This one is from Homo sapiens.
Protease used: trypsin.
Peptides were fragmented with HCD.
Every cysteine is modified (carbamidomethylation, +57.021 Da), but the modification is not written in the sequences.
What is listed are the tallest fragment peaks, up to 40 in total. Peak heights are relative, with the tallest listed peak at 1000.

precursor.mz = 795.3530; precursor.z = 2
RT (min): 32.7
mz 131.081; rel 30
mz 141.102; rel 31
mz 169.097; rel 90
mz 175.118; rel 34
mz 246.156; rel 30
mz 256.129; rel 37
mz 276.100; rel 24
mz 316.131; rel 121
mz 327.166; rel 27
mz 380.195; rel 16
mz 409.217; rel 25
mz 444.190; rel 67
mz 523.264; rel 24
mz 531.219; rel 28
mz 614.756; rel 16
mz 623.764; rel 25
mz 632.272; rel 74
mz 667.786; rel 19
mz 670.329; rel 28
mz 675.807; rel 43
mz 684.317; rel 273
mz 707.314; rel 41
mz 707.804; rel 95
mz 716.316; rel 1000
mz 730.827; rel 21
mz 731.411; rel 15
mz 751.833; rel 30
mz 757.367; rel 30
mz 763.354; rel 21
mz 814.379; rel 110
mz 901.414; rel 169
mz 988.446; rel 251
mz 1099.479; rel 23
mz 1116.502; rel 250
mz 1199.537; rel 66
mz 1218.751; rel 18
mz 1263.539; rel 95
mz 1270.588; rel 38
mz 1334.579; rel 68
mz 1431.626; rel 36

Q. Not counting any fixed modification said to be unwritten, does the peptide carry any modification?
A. Yes, list oxidation on M5.

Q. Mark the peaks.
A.
175.118 → y1
246.156 → y2
409.217 → y3
523.264 → y4
670.329 → y5
757.367 → y6
814.379 → y7
901.414 → y8
988.446 → y9
1116.502 → y10
1263.539 → y11
632.272 → y11 2+
1334.579 → y12
667.786 → y12 2+
1431.626 → y13
716.316 → y13 2+
751.833 → y14 2+
256.129 → b3
327.166 → b4
1099.479 → y10-NH3
1199.537 → y11-CH4SO
623.764 → y11-NH3 2+
684.317 → y13-CH4SO 2+
707.314 → y13-H2O 2+
707.804 → y13-NH3 2+
131.081 → a2
763.354 → precursor-CH4SO 2+
141.102 → internal AP-CO
169.097 → internal AP
276.100 → internal M[Oxidation]Q
316.131 → internal PAM[Oxidation]
444.190 → internal PAM[Oxidation]Q
531.219 → internal PAM[Oxidation]QS

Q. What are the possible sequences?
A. SAPAM[Oxidation]QSSGSFNYAR (prob. 99%)

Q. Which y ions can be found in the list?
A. y1, y2, y3, y4, y5, y6, y7, y8, y9, y10, y11, y12, y13 and y14.

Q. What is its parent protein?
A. Palladin (PALLD, Q8WX93), residues 719 to 733.